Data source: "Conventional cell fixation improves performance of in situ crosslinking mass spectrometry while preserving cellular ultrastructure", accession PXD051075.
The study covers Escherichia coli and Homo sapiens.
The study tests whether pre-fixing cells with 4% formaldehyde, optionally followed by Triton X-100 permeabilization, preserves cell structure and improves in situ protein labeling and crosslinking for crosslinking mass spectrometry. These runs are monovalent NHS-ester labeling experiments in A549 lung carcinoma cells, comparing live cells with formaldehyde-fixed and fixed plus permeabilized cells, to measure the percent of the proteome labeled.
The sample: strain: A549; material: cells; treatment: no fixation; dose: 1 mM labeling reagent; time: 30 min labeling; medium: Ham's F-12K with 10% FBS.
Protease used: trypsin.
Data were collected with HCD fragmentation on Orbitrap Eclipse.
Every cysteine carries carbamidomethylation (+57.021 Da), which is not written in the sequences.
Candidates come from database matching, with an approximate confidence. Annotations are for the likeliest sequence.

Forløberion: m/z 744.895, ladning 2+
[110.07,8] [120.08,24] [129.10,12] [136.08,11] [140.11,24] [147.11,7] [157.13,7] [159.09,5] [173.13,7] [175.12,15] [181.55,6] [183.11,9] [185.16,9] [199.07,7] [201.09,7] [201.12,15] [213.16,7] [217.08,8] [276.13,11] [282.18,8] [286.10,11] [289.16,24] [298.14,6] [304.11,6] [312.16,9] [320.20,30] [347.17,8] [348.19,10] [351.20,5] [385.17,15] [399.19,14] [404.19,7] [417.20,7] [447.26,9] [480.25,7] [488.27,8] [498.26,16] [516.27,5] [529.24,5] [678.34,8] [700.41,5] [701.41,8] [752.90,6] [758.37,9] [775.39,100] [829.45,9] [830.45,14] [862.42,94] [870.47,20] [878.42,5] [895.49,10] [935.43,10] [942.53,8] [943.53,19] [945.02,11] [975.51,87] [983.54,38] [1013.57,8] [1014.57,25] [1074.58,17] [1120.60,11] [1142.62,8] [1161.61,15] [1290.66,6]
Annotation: 120.08 Imm-F; 175.12 y1; 201.09 b2; 289.16 y2; 529.24 b5-H2O; 700.41 y5; 829.45 y6; 942.53 y7; 1013.57 y8
Candidate peptides: {"EAFQALEK[+56.0262]LNNR": "very weak"}
Precursor neutral mass: 1487.775 Da